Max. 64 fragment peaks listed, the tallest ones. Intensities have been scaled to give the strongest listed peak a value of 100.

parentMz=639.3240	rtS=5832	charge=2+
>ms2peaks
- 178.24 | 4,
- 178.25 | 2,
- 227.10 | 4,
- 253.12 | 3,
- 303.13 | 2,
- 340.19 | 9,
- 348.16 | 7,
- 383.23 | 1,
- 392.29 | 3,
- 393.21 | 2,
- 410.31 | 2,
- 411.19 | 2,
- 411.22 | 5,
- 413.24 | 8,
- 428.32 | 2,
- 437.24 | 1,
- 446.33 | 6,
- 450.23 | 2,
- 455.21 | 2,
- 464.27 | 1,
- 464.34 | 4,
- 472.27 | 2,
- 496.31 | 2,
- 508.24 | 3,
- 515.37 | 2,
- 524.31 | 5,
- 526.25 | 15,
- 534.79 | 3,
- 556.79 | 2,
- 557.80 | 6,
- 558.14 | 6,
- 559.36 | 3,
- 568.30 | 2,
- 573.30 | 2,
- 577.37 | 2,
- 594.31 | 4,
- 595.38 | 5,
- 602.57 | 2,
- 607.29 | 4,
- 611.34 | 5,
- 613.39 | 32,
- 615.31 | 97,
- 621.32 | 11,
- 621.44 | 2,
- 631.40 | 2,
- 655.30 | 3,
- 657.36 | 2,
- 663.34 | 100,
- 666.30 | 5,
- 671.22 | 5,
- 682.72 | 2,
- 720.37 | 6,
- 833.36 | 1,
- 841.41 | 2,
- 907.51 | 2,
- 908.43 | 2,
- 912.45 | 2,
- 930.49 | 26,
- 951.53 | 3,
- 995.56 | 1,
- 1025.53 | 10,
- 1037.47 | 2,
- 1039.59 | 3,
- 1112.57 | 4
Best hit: AEFPGLPEALSF
Reliability: secure, 99%
Monoisotopic mass: 1276.6340 Da
Precursor mass error: -0.4 ppm
Share of listed intensity explained: 57%
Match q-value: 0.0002
Organism: Homo sapiens
Ion assignments: 253.12: y2, 437.24: y4, 663.34: y6, 930.49: y9, 348.16: b3, 615.31: b6, 841.41: b8, 912.45: b9, 1025.53: b10, 1112.57: b11, 227.10: int PE, 340.19: int LPE, 411.22: int LPEA

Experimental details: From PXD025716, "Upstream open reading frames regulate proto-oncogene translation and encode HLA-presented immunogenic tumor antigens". The sample was obtained from Homo sapiens. Conditions of this sample: material: CD34-enriched hematopoietic progenitor cells from mobilized blood; clinical group: benign (no hematological malignancy); extract: HLA class I peptides (W6/32 immunoaffinity); method: nano-LC-MS/MS, Orbitrap Fusion Lumos, CID, positive. The peptides were not produced by a protease digestion step. Fragmentation | CID.